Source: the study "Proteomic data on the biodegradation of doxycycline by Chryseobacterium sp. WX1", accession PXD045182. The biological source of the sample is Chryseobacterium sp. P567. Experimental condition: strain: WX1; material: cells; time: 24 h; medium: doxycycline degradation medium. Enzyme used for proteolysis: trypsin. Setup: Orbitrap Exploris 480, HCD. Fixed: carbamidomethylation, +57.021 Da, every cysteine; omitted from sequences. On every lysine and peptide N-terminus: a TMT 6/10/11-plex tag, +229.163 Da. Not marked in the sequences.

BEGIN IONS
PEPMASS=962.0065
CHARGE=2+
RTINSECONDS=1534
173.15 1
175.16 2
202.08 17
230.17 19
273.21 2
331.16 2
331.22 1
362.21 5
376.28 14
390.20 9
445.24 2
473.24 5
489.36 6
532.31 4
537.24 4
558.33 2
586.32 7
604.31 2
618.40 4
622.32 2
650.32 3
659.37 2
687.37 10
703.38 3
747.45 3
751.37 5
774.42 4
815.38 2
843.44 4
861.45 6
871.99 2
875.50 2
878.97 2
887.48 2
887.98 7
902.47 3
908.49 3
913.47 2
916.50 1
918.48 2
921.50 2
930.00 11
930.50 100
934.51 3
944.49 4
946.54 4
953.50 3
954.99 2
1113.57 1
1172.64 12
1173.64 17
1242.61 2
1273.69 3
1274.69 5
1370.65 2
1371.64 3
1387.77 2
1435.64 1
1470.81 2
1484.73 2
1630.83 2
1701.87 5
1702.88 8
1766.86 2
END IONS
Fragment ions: 376.28 is y1 +K, 489.36 is y2 +I, 618.40 is y3 +E, 747.45 is y4 +E, 875.50 is y5 +Q, 946.54 is y6 +A, 1172.64 is y8 +PE, 1273.69 is y9 +T, 390.20 is b1 +C, 537.24 is b2 +M[+15.9949], 650.32 is b3 +I, 751.37 is b4 +T, 473.24 is b2-CH4SO, 586.32 is b3-CH4SO, 687.37 is b4-CH4SO, 913.47 is b6-CH4SO, 1370.65 is b10-CH4SO, 362.21 is a1, 622.32 is a3, 930.00 is precursor-CH4SO^2+, 230.17 is tag ion, 1173.64 is y8 M+1, 1371.64 is b10-CH4SO M+1
Peptide matches:
- CM[+15.9949]ITPEAQEEIK - almost certain, 99%
Formula: C76[13C]8H141N17[15N]2O27S2
Calculated mass: 1921.9895 Da
Mass error: +4.7 ppm
Explained intensity: 41%
Bonds covered: 10 of 11
Neutral mass: 1921.998 Da